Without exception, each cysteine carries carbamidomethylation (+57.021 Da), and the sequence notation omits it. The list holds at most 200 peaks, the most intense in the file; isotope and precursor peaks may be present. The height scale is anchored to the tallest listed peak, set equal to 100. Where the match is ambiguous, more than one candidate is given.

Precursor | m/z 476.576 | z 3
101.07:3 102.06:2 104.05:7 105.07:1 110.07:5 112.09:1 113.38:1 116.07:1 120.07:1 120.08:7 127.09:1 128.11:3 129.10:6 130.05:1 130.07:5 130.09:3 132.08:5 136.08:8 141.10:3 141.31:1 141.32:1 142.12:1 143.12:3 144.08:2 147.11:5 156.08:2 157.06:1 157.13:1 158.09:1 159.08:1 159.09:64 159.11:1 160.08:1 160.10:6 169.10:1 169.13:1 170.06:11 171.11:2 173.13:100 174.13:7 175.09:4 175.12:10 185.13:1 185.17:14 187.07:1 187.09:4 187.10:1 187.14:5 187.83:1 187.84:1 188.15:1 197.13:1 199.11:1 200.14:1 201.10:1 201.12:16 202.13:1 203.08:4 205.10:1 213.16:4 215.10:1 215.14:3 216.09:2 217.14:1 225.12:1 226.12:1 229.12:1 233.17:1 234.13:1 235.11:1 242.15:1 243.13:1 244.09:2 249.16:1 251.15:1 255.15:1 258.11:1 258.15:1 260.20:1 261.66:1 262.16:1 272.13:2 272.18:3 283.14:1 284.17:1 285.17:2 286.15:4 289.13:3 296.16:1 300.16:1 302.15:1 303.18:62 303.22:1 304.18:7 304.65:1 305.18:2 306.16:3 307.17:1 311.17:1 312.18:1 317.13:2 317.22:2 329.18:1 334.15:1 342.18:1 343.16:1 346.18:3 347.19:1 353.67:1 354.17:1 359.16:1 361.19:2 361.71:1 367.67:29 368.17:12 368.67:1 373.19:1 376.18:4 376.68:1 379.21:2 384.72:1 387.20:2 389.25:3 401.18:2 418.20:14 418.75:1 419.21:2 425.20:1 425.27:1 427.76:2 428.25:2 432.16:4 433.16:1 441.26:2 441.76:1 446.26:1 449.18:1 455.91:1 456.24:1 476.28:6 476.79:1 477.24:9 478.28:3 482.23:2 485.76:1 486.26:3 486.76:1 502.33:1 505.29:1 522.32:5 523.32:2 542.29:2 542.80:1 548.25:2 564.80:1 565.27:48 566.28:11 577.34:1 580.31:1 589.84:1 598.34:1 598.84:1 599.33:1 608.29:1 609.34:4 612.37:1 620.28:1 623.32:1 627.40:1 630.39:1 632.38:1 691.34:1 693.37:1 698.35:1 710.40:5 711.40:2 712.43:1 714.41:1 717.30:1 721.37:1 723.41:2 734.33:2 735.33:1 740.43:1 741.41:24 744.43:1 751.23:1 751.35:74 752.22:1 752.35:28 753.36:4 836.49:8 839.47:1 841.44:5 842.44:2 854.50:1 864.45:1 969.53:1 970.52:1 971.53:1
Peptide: MAVDGIMTSPIHR
Probability: 0.70
Also possible: n/a
Neutral mass: 1426.706 Da
Assignments:
- y1, 175.12
- y3, 425.27
- y4, 522.32
- y4^2, 261.66
- y5, 609.34
- y5^2, 305.18
- y6, 710.40
- y7, 841.44
- b2, 203.08
- b3, 302.15
- y1-NH3, 158.09
- y4-NH3, 505.29
- y6-NH3, 693.37
- y6-NH3^2, 347.19
- a2, 175.09
- immonium M, 104.05
- immonium H, 110.07
- immonium R-NH3, 112.09
- y4 M+1, 523.32
- y6 M+1, 711.40
- y7 M+1, 842.44

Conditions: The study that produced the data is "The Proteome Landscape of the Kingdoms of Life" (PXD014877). Sample details: organism: Gallus gallus; fraction: high-pH fraction 7. The digestion used trypsin. Instrument and fragmentation method: Q Exactive, HCD.